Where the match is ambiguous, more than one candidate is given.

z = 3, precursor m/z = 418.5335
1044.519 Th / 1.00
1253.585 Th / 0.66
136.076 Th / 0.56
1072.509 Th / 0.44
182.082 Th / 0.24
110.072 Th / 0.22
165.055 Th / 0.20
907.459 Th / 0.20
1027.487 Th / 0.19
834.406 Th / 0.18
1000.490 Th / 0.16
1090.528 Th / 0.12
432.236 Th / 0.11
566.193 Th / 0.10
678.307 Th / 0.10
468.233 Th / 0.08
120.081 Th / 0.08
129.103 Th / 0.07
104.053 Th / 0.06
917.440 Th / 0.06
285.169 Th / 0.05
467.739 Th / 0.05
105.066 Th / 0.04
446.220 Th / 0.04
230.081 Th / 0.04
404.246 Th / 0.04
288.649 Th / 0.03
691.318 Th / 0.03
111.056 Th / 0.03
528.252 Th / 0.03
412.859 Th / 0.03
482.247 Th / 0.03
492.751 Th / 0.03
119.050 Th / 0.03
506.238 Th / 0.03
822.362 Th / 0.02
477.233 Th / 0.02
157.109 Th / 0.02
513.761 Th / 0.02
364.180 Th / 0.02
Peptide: RQFMDRTHY
Match confidence: confident
Mods: none; Theoretical neutral mass: 1252.5771 Da; Precursor error: +1.2 ppm; Matched intensity: 73%; Bonds covered: 7 of 8; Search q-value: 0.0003; Species: Homo sapiens; Order not fixed by the main ion series: R1-Q2
What each peak is:
mz,ion
182.082,y1
288.649,y4^2+
691.318,y5
822.362,y6
285.169,b2
432.236,b3
678.307,b5
834.406,b6
468.233,b7^2+
1072.509,b8
917.440,b7-H2O
528.252,b8-NH3^2+
404.246,a3
1044.519,a8
412.859,precursor-NH3^3+
1253.585,precursor
104.053,M immonium
110.072,H immonium
120.081,F immonium
136.076,Y immonium

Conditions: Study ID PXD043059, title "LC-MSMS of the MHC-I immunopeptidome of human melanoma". The sample derives from Homo sapiens. The sample: extract: MHC class I immunoprecipitated peptides. Undigested sample; no protease applied. Acquisition instrument: orbitrap.